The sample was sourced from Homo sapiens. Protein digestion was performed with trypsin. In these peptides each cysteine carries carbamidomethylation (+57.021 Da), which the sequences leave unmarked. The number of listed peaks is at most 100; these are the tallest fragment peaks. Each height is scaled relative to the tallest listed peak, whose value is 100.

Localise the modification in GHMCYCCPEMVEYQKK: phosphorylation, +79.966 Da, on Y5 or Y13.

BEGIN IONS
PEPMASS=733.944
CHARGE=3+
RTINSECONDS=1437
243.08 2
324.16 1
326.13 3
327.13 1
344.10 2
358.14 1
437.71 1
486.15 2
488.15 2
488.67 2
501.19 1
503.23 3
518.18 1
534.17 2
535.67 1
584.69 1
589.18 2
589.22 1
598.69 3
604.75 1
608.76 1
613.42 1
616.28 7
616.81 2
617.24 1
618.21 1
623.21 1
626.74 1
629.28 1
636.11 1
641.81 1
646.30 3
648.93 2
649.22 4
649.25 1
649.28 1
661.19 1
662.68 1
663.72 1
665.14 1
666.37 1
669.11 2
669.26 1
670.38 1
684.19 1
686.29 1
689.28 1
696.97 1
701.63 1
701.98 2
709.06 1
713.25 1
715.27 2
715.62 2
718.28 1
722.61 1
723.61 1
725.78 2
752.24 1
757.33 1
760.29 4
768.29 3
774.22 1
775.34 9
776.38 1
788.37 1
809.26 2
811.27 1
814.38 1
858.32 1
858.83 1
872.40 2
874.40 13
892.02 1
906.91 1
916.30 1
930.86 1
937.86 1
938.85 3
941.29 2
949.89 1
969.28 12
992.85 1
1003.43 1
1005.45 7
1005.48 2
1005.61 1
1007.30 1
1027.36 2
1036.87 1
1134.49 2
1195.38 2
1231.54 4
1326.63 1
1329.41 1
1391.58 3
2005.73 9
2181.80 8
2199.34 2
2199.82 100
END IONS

The site that agrees with y5+ at 775.34, y6+ at 874.40 and b7+ at 969.28 is Y13 and not Y5. The site is Y13, and the peptide is written GHMCYCCPEMVEY[+79.9663]QKK.

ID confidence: very high, 99%
Fragment assignments:
  326.13 b3+
  358.14 PEM internal
  437.71 y6++
  486.15 b4+
  503.23 y7++
  589.18 b9-H2O++
  616.28 y9++
  629.28 y4-NH3+
  646.30 y4+
  649.22 b5+
  663.72 b10++
  713.25 b11++
  757.33 y5-H2O+
  775.34 y5+
  809.26 b6+
  874.40 y6+
  937.86 y13++
  941.29 a7+
  969.28 b7+
  1005.45 y7+
  1027.36 b15++
  1134.49 y8+
  1195.38 b9+
  1231.54 y9+
  1391.58 y10+
  2005.73 y14+
  2199.82 prec+